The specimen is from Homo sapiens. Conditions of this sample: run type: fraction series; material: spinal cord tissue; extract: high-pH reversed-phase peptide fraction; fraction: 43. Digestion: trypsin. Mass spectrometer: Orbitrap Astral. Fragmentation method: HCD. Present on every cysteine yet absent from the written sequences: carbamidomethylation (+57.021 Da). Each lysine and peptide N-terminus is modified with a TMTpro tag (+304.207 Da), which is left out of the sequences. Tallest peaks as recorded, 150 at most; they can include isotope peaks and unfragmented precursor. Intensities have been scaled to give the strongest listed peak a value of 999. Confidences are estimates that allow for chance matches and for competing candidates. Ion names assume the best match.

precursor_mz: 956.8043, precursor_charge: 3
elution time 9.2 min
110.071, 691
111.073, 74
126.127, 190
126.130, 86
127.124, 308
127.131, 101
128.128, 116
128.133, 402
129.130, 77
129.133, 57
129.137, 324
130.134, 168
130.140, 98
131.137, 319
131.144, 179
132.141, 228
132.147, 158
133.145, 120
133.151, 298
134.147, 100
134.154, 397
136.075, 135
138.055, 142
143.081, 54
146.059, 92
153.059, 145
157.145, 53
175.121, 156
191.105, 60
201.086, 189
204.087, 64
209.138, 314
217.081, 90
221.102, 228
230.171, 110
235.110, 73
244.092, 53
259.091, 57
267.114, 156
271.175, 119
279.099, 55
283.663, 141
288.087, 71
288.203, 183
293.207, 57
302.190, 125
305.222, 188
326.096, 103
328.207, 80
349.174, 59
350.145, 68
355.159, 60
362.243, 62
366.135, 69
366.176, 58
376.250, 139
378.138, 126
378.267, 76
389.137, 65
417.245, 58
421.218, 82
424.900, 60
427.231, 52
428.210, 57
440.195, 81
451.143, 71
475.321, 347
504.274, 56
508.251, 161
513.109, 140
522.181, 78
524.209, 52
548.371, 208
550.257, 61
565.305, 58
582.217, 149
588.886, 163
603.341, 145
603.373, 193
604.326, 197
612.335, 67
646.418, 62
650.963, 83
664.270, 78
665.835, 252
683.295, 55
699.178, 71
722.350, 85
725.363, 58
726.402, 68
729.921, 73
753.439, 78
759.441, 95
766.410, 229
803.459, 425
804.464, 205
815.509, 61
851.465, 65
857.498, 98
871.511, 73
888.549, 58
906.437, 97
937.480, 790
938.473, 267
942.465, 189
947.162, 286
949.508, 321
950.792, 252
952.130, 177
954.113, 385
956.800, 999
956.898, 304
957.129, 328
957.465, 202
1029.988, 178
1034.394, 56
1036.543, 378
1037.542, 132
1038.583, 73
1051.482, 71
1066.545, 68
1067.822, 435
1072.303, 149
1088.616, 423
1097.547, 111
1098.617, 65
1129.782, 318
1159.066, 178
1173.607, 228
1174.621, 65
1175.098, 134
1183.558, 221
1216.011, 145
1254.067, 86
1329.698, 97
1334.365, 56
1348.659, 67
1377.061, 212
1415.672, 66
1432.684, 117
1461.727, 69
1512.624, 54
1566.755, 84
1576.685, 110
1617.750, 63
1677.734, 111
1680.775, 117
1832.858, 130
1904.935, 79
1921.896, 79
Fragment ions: 175.121 y1 +R, 288.203 y2 +L, 417.245 y3 +E, 504.274 y4 +S, 603.341 y5 +V, 766.410 y6 +Y, 937.480 y8 +GN, 1036.543 y9 +V, 1173.607 y10 +H, 1617.750 y14, 376.250 b1 +A, 475.321 b2 +V, 603.373 b3 +Q, 803.459 b5 +AE, 1566.755 b12, 1832.858 b14 +EH, 271.175 y2-NH3, 1348.659 b10-H2O, 950.792 precursor-H2O³⁺, 956.800 precursor³⁺, 366.176 int. EHV, 451.143 int. GDYD, 110.071 imm H, 136.075 imm Y, 126.127 tag reporter, 126.130 tag reporter, 127.124 tag reporter, 127.131 tag reporter, 128.128 tag reporter, 128.133 tag reporter, 129.130 tag reporter, 129.133 tag reporter, 129.137 tag reporter, 130.134 tag reporter, 130.140 tag reporter, 131.137 tag reporter, 131.144 tag reporter, 132.141 tag reporter, 132.147 tag reporter, 133.145 tag reporter, 133.151 tag reporter, 134.147 tag reporter, 134.154 tag reporter, 111.073 imm H iso1, 804.464 b5 iso1, 957.129 precursor³⁺ iso1, 957.465 precursor³⁺ iso2, 1037.542 y9 iso1
Rank 1: AVQAELGDYDAEEHVGNYVSELR
Conf.: 0.99
Lower-ranked matches: none found
Chemical formula: C118[13C]7H191N31[15N]2O44 | Explained intensity: 46% | Bond coverage: 15 of 22 | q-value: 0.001 | From protein: Band 4.1-like protein 1 (EPB41L1, Q9H4G0) | Position in protein: 219-241 | Species: Homo sapiens | Precursor neutral mass: 2867.391 Da | Peptide ends: one end was not made by the enzyme | Order not shown by the fragments: A4-E5, L6-Y9, D10-E12, G16-N17